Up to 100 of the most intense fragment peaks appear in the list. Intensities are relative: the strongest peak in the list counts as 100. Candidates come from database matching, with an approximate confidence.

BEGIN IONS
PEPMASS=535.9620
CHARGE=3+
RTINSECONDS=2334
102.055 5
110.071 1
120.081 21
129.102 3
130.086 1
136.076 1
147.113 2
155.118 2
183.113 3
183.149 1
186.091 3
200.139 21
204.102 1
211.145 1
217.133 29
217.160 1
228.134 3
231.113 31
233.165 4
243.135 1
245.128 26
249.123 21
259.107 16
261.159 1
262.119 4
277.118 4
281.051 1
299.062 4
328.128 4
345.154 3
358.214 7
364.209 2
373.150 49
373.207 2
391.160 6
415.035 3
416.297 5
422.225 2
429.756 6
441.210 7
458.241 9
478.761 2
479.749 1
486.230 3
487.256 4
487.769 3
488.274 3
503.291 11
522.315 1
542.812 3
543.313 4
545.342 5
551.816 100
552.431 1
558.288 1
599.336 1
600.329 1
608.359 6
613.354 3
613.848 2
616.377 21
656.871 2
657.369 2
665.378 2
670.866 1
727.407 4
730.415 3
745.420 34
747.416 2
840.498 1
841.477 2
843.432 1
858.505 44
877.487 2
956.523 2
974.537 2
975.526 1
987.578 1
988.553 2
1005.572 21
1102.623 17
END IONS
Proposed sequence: EFNIPFLEAERLK, 99%
Modifications: none | Chemical formula: C75H116N18O21 | Monoisotopic mass: 1604.8562 Da | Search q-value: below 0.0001 | Protein match: Cell division protein FtsA (Amuc_1101, B2UR42) | Protein's organism: Akkermansia muciniphila | Neutral mass: 1604.864 Da | Residues whose order the peaks leave open: E1-F2, R11-L12
Marked peaks:
y1: 147.113
y3: 416.297
y4: 545.342
y5: 616.377
y6: 745.420
y7: 858.505
y7^2: 429.756
y8: 1005.572
y8^2: 503.291
y9: 1102.623
y9^2: 551.816
y10^2: 608.359
y11^2: 665.378
b2: 277.118
b3: 391.160
y1-H2O: 129.102
y1-NH3: 130.086
y3-NH3^2: 200.139
y6-H2O: 727.407
y6-H2O^2: 364.209
y7-H2O: 840.498
y7-NH3: 841.477
y8-NH3: 988.553
y9-H2O^2: 542.812
y11-NH3^2: 656.871
b2-H2O: 259.107
b3-H2O: 373.150
b4-H2O: 486.230
b7-H2O: 843.432
a1: 102.055
a2: 249.123
int(IP-CO): 183.149
int(IP): 211.145
int(PF-CO): 217.133
int(NI): 228.134
int(FL-CO): 233.165
int(LE): 243.135
int(PF): 245.128
int(FL): 261.159
int(FN): 262.119
int(IPF): 358.214
int(PFLE): 487.256
int(PFLEA): 558.288
immonium F: 120.081
y9-H2O^2 iso1: 543.313
y11-NH3^2 iso1: 657.369

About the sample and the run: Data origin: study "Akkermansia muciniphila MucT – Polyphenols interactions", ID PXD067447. Species: Akkermansia muciniphila ATCC BAA-835. The sample: strain: MucT (ATCC BAA-835); material: cells; medium: basal medium; treatment: vehicle control; time: 12 h. Digestion: trypsin. Mass spectrometer Orbitrap Exploris 480, fragmentation HCD.